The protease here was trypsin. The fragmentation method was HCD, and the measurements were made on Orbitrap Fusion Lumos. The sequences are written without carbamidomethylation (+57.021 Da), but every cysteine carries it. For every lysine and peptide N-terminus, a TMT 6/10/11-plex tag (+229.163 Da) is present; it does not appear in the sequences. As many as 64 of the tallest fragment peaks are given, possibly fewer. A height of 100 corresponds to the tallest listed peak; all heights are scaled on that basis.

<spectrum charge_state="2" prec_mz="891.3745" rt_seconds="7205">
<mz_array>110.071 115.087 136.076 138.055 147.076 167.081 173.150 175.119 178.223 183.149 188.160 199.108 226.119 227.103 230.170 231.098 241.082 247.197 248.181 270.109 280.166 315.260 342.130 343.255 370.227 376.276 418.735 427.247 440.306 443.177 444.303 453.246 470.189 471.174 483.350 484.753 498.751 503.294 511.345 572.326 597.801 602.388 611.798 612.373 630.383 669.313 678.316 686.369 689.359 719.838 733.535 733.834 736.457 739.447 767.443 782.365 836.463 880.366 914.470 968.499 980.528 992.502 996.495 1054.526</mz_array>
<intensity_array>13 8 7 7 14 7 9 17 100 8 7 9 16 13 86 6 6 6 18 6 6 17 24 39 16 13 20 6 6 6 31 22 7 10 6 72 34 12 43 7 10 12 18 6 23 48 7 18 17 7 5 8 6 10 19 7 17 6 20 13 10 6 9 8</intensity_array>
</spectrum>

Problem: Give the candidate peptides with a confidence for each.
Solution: LTWHS(+79.97)CPEDEAQ (almost certain, 99%)

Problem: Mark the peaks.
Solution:
110.071 Imm-H
147.076 y1+
230.170 cleaved tag
315.260 a1+
342.130 int. PED
343.255 b1+
444.303 b2+
471.174 int. PEDE
498.751 b6-H3PO4++
602.388 a3+
611.798 b8-H3PO4++
612.373 b3-H2O+
630.383 b3+
669.313 b9-H3PO4++
733.834 b10-H3PO4++
739.447 a4+
767.443 b4+
836.463 b5-H3PO4+
996.495 b6-H3PO4+

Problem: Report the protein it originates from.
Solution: Chromobox protein homolog 3 (Cbx3, P23198), residues 172 to 183.

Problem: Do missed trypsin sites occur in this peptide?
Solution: No, none.

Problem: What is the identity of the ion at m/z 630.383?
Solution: You are looking at b3+ at m/z 630.383, which corresponds to the first 3 residues (LTW), charge 1+.

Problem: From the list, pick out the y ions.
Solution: y1.